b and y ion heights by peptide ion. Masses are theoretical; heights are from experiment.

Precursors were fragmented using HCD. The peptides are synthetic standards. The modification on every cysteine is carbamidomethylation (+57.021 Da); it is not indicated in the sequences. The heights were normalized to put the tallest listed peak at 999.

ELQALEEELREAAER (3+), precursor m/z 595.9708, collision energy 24
  175.119/9 "y1"
  243.134/74 "b2"
  304.162/2 "y2"
  366.193/26 "y6 2+"
  371.193/48 "b3"
  375.199/11 "y3"
  422.735/42 "y7 2+"
  442.230/25 "b4"
  446.236/10 "y4"
  487.257/54 "y8 2+"
  551.778/210 "y9 2+"
  555.314/11 "b5"
  575.278/13 "y5"
  616.299/864 "y10 2+"
  672.841/668 "y11 2+"
  684.356/3 "b6"
  708.360/999 "y12 2+"
  741.875/1 "b13 2+"
  772.389/476 "y13 2+"
  828.931/9 "y14 2+"

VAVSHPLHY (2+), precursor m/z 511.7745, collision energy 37
  171.113/730 "b2"
  182.081/216 "y1"
  270.181/45 "b3"
  319.140/950 "y2"
  333.672/168 "y5 2+"
  357.213/23 "b4"
  377.188/219 "y6 2+"
  426.722/69 "y7 2+"
  432.224/177 "y3"
  462.240/106 "y8 2+"
  494.272/72 "b5"
  529.277/999 "y4"
  591.325/31 "b6"
  666.336/94 "y5"
  704.409/82 "b7"
  753.368/280 "y6"
  852.436/176 "y7"
  923.473/137 "y8"

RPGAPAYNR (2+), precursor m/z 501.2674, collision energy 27
  175.119/380 "y1"
  254.161/94 "b2"
  382.220/126 "b4"
  423.217/187 "y8 2+"
  479.272/41 "b5"
  550.310/152 "b6"
  620.315/113 "y5"
  713.373/210 "b7"
  748.374/164 "y7"
  827.416/339 "b8"
  845.426/999 "y8"

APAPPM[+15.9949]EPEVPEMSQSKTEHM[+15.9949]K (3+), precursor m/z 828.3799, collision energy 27
  169.097/330 "b2"
  337.187/229 "b4"
  546.261/226 "y9 2+"
  611.781/214 "y10 2+"
  724.829/492 "y12 2+"
  807.371/999 "b8"
  887.411/426 "y15 2+"
  936.413/255 "b9"
  1035.482/502 "b10"
  1073.976/718 "y18 2+"
  1091.515/240 "y9"
  1122.503/356 "y19 2+"
  1158.021/415 "y20 2+"